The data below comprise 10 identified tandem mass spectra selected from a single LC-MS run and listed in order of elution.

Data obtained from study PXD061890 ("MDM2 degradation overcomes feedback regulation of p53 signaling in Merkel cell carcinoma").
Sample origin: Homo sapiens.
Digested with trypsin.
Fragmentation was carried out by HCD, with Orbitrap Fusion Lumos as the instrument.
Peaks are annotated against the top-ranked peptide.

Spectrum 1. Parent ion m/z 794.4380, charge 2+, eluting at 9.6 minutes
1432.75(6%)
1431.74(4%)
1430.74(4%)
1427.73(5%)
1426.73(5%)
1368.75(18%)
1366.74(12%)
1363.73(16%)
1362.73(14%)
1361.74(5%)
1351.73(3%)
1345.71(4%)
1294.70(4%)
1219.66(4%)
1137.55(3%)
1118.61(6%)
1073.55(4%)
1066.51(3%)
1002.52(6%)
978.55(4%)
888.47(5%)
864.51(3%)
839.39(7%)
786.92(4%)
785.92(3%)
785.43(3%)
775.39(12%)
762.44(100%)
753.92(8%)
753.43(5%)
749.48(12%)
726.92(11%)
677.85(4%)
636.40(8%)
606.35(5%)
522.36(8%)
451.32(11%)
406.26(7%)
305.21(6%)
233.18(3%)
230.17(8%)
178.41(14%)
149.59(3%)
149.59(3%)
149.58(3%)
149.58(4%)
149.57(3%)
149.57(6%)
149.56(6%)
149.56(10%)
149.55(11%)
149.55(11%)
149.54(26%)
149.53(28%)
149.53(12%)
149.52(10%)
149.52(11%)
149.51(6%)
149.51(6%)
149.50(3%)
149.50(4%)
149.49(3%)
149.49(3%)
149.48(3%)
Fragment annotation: 451.32 [y1] | 522.36 [y2] | 636.40 [y3] | 749.48 [y4] | 864.51 [y5] | 978.55 [y6] | 406.26 [b1] | 839.39 [b5] | 1066.51 [b7] | 1137.55 [b8] | 1118.61 [y8-CH4SO] | 775.39 [b5-CH4SO] | 888.47 [b6-CH4SO] | 1002.52 [b7-CH4SO] | 1073.55 [b8-CH4SO] | 762.44 [p-CH4SO 2+] | 785.43 [p-H2O 2+] | 785.92 [p-NH3 2+] | 305.21 [intact tag]
Best hit: [TMTpro]-TGM[Oxidation]NDLNAK[TMTpro]
Assignment confidence: good

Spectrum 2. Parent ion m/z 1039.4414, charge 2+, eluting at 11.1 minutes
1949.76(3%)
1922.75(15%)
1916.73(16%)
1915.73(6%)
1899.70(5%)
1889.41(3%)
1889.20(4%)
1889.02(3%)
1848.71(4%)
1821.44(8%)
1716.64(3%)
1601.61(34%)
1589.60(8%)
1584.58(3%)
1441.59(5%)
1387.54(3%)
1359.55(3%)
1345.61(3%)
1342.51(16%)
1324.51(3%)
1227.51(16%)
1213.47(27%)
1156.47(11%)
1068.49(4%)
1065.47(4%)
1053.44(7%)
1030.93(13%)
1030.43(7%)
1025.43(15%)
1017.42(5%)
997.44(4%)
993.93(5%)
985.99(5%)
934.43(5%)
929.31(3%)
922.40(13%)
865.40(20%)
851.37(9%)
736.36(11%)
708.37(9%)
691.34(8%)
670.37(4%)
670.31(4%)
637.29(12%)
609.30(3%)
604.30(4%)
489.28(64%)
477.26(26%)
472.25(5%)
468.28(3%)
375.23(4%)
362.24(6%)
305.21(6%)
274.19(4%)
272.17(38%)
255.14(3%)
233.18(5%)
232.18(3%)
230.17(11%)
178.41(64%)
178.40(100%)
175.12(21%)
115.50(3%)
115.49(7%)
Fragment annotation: 175.12 [y1] | 274.19 [y2] | 375.23 [y3] | 489.28 [y4] | 604.30 [y5] | 691.34 [y6] | 851.37 [y7] | 922.40 [y8] | 1053.44 [y9] | 1213.47 [y10] | 1342.51 [y11] | 1441.59 [y12] | 1601.61 [y13] | 1716.64 [y14] | 362.24 [b1] | 477.26 [b2] | 637.29 [b3] | 736.36 [b4] | 865.40 [b5] | 1025.43 [b6] | 1156.47 [b7] | 1227.51 [b8] | 1387.54 [b9] | 1589.60 [b11] | 472.25 [y4-NH3] | 1324.51 [y11-H2O] | 1584.58 [y13-NH3] | 609.30 [a3] | 708.37 [a4] | 997.44 [a6] | 1359.55 [a9] | 1030.43 [p-H2O 2+] | 1030.93 [p-NH3 2+] | 305.21 [intact tag]
Best hit: [TMTpro]-GDC[Carbamidomethyl]VEC[Carbamidomethyl]MAC[Carbamidomethyl]SDNTVR
Assignment confidence: firm

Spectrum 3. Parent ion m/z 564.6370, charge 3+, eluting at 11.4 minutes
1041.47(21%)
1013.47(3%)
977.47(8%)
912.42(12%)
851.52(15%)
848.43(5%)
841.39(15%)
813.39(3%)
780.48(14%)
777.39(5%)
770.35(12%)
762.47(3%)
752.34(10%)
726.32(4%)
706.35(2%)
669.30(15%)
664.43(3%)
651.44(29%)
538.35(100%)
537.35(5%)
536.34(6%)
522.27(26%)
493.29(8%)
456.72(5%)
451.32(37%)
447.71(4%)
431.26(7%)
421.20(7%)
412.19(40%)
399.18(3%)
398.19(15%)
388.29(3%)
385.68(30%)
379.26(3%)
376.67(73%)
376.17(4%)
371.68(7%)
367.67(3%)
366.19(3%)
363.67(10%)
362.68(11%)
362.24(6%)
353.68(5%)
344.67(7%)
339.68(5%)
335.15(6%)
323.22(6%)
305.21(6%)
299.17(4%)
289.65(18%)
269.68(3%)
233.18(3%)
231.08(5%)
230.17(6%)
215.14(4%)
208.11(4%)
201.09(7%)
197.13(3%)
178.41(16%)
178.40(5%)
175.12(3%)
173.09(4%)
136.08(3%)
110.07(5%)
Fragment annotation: 451.32 [y1] | 538.35 [y2] | 269.68 [y2 2+] | 651.44 [y3] | 780.48 [y4] | 851.52 [y5] | 362.24 [b1] | 522.27 [b2] | 669.30 [b3] | 770.35 [b4] | 841.39 [b5] | 912.42 [b6] | 1041.47 [b7] | 762.47 [y4-H2O] | 706.35 [b4-CH4SO] | 752.34 [b4-H2O] | 777.39 [b5-CH4SO] | 848.43 [b6-CH4SO] | 977.47 [b7-CH4SO] | 813.39 [a5] | 1013.47 [a7] | 173.09 [TA internal] | 201.09 [AE internal] | 305.21 [intact tag]
Best hit: [TMTpro]-GC[Carbamidomethyl]M[Oxidation]TAAEISK[TMTpro]
Assignment confidence: firm

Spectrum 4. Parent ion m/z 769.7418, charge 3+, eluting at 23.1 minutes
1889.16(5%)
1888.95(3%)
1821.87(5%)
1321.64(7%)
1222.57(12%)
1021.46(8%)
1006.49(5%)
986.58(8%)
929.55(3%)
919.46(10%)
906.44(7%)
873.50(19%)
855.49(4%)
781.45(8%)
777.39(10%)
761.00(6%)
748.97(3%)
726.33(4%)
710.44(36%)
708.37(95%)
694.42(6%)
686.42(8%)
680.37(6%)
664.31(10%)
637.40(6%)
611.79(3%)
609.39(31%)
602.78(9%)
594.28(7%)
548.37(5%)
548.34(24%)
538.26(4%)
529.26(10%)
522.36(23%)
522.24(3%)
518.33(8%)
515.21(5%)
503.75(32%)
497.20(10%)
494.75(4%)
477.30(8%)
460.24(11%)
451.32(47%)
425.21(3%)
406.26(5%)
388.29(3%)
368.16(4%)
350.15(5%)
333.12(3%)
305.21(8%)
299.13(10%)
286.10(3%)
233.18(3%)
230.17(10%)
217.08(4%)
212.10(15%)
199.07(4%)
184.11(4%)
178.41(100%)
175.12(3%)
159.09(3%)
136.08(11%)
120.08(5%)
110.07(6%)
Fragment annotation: 451.32 [y1] | 522.36 [y2] | 609.39 [y3] | 710.44 [y4] | 873.50 [y5] | 986.58 [y6] | 406.26 [b1] | 477.30 [b2] | 548.34 [b3] | 708.37 [b4] | 919.46 [b6] | 1006.49 [b7] | 1222.57 [b9] | 1321.64 [b10] | 855.49 [y5-H2O] | 680.37 [a4] | 184.11 [PN-CO internal] | 199.07 [SE-H2O internal] | 212.10 [PN internal] | 217.08 [SE internal] | 299.13 [PNS internal] | 515.21 [PNSSE internal] | 136.08 [immonium Y] | 305.21 [intact tag]
Best hit: [TMTpro]-TAAC[Carbamidomethyl]PNSSEVLYTSAK[TMTpro]
Assignment confidence: firm

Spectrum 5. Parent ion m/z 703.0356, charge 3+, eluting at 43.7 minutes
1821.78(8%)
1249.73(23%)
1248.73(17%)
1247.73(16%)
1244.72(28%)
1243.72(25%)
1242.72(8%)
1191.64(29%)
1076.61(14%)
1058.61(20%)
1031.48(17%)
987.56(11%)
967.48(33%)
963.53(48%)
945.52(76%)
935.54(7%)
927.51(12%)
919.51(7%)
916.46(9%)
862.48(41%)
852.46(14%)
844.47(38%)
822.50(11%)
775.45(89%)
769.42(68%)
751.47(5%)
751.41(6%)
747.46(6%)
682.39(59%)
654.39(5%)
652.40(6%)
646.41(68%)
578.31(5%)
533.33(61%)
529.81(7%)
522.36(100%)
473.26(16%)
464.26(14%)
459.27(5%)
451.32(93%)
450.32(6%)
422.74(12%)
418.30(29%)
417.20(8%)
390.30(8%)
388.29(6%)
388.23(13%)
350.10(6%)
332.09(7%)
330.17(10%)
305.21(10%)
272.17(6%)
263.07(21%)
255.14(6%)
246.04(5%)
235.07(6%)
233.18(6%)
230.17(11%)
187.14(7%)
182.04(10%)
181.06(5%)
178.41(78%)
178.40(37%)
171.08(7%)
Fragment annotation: 451.32 [y1] | 522.36 [y2] | 682.39 [y3] | 769.42 [y4] | 916.46 [y5] | 1031.48 [y6] | 418.30 [b1] | 533.33 [b2] | 646.41 [b3] | 775.45 [b4] | 862.48 [b5] | 963.53 [b6] | 1076.61 [b7] | 1191.64 [b8] | 751.41 [y4-H2O] | 852.46 [y5-CH4SO] | 967.48 [y6-CH4SO] | 844.47 [b5-H2O] | 945.52 [b6-H2O] | 1058.61 [b7-H2O] | 390.30 [a1] | 747.46 [a4] | 935.54 [a6] | 235.07 [M[Oxidation]S internal] | 263.07 [DM[Oxidation] internal] | 330.17 [LES internal] | 332.09 [DM[Oxidation]S-H2O internal] | 350.10 [DM[Oxidation]S internal] | 417.20 [STID internal] | 305.21 [intact tag]
Best hit: [TMTpro]-IDLESTIDM[Oxidation]SC[Carbamidomethyl]AK[TMTpro]
Assignment confidence: firm
Probably mixed in: [TMTpro]-LAYVAPTIPR (2+), giving 272.17 [y2] | 652.40 [b3] | 654.39 [y6] | 751.47 [b4] | 822.50 [b5] | 987.56 [y9]

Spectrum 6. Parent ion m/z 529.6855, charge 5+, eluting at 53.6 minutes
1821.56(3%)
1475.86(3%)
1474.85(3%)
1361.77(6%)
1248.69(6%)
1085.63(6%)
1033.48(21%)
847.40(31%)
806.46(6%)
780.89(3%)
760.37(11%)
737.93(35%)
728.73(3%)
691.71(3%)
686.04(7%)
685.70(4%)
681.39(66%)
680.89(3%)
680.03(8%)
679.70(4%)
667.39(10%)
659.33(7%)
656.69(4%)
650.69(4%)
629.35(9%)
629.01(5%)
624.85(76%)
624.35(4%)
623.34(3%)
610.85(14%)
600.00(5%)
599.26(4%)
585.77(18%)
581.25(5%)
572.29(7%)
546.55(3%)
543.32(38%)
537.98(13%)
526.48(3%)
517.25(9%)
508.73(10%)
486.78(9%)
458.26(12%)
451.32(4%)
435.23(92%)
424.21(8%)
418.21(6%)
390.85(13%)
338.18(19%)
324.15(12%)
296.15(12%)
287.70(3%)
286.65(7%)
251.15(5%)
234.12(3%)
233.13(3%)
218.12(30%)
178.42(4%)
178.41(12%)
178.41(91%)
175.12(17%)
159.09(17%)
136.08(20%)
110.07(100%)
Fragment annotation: 175.12 [y1] | 338.18 [y2] | 435.23 [y3] | 218.12 [y3 2+] | 572.29 [y4] | 286.65 [y4 2+] | 659.33 [y5] | 760.37 [y6] | 847.40 [y7] | 424.21 [y7 2+] | 1033.48 [y8] | 517.25 [y8 2+] | 585.77 [y9 2+] | 390.85 [y9 3+] | 287.70 [b2 2+] | 458.26 [b5 2+] | 486.78 [b6 2+] | 1085.63 [b7] | 543.32 [b7 2+] | 1248.69 [b8] | 624.85 [b8 2+] | 1361.77 [b9] | 681.39 [b9 2+] | 1474.85 [b10] | 737.93 [b10 2+] | 806.46 [b11 2+] | 537.98 [b11 3+] | 600.00 [b12 3+] | 629.01 [b13 3+] | 691.71 [b15 3+] | 418.21 [y3-NH3] | 508.73 [y8-NH3 2+] | 251.15 [IH internal] | 296.15 [HW-CO internal] | 324.15 [HW internal] | 110.07 [immonium H] | 136.08 [immonium Y] | 159.09 [immonium W] | 629.35 [b13 3+ 13C] | 1475.86 [b10 13C]
Best hit: [TMTpro]-LRPEDGLYLIHWSTSHPYR
Assignment confidence: firm

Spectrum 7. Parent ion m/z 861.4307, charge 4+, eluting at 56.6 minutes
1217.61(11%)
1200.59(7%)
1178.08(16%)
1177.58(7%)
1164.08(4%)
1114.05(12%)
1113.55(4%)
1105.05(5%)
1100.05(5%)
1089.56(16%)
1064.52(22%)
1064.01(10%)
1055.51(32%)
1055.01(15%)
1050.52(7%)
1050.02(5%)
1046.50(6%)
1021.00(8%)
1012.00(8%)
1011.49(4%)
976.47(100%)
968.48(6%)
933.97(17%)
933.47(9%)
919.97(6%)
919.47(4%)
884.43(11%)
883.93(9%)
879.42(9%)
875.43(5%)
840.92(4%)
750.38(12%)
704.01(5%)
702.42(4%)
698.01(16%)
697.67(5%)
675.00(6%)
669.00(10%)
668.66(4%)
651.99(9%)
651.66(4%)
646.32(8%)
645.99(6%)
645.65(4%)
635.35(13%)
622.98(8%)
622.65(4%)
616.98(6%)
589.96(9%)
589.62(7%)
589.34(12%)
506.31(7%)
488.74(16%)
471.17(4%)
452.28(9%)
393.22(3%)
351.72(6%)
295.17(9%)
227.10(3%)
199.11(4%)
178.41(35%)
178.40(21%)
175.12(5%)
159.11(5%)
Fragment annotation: 175.12 [y1] | 393.22 [y3] | 506.31 [y4] | 635.35 [y5] | 750.38 [y6] | 879.42 [y7] | 976.47 [y8] | 488.74 [y8 2+] | 1089.56 [y9] | 1217.61 [y10] | 452.28 [b1] | 589.34 [b2] | 295.17 [b2 2+] | 702.42 [b3] | 351.72 [b3 2+] | 883.93 [b12 2+] | 589.62 [b12 3+] | 933.47 [b13 2+] | 622.65 [b13 3+] | 651.66 [b14 3+] | 1064.01 [b16 2+] | 1113.55 [b17 2+] | 1177.58 [b18 2+] | 1200.59 [y10-NH3] | 968.48 [b14-NH3 2+] | 1011.49 [b15-H2O 2+] | 1055.01 [b16-H2O 2+] | 1055.51 [b16-NH3 2+] | 1105.05 [b17-NH3 2+] | 199.11 [PE-CO internal] | 227.10 [PE internal] | 471.17 [PEDE internal] | 589.96 [b12 3+ 13C] | 622.98 [b13 3+ 13C] | 651.99 [b14 3+ 13C] | 884.43 [b12 2+ 13C] | 933.97 [b13 2+ 13C] | 1012.00 [b15-H2O 2+ 13C] | 1064.52 [b16 2+ 13C] | 1178.08 [b18 2+ 13C]
Best hit: [TMTpro]-FHIYNGTRPC[Carbamidomethyl]ESVSSSVQLPEDELFAR
Assignment confidence: firm

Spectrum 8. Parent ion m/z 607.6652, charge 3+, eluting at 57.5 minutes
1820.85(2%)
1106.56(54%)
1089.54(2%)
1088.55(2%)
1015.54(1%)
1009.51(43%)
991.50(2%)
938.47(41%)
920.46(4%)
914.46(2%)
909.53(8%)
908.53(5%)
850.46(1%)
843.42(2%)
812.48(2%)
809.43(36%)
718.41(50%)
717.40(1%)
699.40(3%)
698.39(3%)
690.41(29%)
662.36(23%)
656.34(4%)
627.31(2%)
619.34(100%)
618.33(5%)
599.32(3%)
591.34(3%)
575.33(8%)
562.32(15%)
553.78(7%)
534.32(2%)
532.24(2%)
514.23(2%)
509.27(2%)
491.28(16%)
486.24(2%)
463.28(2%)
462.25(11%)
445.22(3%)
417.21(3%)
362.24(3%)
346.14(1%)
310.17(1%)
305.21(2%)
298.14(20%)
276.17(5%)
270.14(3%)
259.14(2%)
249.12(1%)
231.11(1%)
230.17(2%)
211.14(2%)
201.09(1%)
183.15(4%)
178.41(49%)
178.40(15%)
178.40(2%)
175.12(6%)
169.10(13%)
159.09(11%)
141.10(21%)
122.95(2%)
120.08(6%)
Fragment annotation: 175.12 [y1] | 486.24 [y4] | 599.32 [y5] | 698.39 [y6] | 908.53 [y8] | 509.27 [b2] | 656.34 [b3] | 120.08 [immonium F] | 159.09 [immonium W] | 305.21 [intact tag]
Best hit: [TMTpro]-M[Oxidation]GFWAPLVLSHSR
Assignment confidence: good

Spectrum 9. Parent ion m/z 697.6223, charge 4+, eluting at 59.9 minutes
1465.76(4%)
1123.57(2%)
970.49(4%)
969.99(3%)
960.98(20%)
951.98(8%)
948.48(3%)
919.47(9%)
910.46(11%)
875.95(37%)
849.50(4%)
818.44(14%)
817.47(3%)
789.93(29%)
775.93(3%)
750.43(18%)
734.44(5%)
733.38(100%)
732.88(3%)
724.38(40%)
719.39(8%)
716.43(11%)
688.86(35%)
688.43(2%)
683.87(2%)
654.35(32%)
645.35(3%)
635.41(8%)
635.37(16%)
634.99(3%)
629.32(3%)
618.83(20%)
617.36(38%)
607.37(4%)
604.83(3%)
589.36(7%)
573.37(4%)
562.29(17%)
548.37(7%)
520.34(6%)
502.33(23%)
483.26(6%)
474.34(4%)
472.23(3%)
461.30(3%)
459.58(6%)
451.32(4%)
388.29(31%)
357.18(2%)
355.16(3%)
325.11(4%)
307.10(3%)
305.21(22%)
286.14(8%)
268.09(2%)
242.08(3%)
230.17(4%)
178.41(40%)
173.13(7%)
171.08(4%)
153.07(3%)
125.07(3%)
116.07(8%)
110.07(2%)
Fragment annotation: 116.07 [y1] | 548.37 [y2] | 635.41 [y3] | 750.43 [y4] | 849.50 [y5] | 1123.57 [b7] | 562.29 [b7 2+] | 618.83 [b8 2+] | 654.35 [b9 2+] | 1465.76 [b11] | 733.38 [b11 2+] | 789.93 [b12 2+] | 818.44 [b13 2+] | 875.95 [b14 2+] | 919.47 [b15 2+] | 969.99 [b16 2+] | 688.86 [b10-H2O 2+] | 724.38 [b11-H2O 2+] | 910.46 [b15-H2O 2+] | 960.98 [b16-H2O 2+] | 286.14 [LGD internal] | 357.18 [ALGD internal] | 502.33 [SK[TMTpro]-H2O internal] | 520.34 [SK[TMTpro] internal] | 617.36 [DSK[TMTpro]-H2O internal] | 635.37 [DSK[TMTpro] internal] | 734.44 [VDSK[TMTpro] internal] | 305.21 [intact tag] | 970.49 [b16 2+ 13C]
Best hit: [TMTpro]-DRPSFSEIASALGDSTVDSK[TMTpro]P
Assignment confidence: firm

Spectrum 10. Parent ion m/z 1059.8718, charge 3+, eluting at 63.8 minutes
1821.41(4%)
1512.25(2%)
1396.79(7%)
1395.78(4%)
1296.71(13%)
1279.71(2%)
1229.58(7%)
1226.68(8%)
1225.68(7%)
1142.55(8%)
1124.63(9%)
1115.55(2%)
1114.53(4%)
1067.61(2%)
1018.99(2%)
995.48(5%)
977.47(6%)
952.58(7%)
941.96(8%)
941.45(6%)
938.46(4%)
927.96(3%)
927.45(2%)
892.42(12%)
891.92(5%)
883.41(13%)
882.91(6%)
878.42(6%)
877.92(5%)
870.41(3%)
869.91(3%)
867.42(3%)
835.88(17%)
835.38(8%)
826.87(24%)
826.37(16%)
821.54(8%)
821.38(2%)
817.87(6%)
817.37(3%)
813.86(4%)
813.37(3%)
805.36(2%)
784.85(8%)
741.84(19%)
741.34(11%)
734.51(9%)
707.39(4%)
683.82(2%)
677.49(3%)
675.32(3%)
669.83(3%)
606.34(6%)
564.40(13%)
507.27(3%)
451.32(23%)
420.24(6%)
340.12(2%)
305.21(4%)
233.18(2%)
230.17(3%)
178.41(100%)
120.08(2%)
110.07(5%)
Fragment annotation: 451.32 [y1] | 564.40 [y2] | 677.49 [y3] | 734.51 [y4] | 821.54 [y5] | 952.58 [y6] | 1067.61 [y7] | 1124.63 [y8] | 1225.68 [y9] | 1296.71 [y10] | 1395.78 [y11] | 420.24 [b1] | 507.27 [b2] | 606.34 [b3] | 707.39 [b4] | 867.42 [b5] | 938.46 [b6] | 995.48 [b7] | 1142.55 [b8] | 1229.58 [b9] | 683.82 [b10 2+] | 741.34 [b11 2+] | 784.85 [b12 2+] | 835.38 [b13 2+] | 891.92 [b14 2+] | 941.45 [b15 2+] | 977.47 [b7-H2O] | 826.37 [b13-H2O 2+] | 882.91 [b14-H2O 2+] | 340.12 [SHD internal] | 110.07 [immonium H] | 120.08 [immonium F] | 305.21 [intact tag] | 741.84 [b11 2+ 13C] | 826.87 [b13-H2O 2+ 13C] | 883.41 [b14-H2O 2+ 13C] | 941.96 [b15 2+ 13C] | 1226.68 [y9 13C] | 1396.79 [y11 13C]
Best hit: [TMTpro]-DSVTC[Carbamidomethyl]AGFSHDSTLVATGDMSGLLK[TMTpro]
Assignment confidence: firm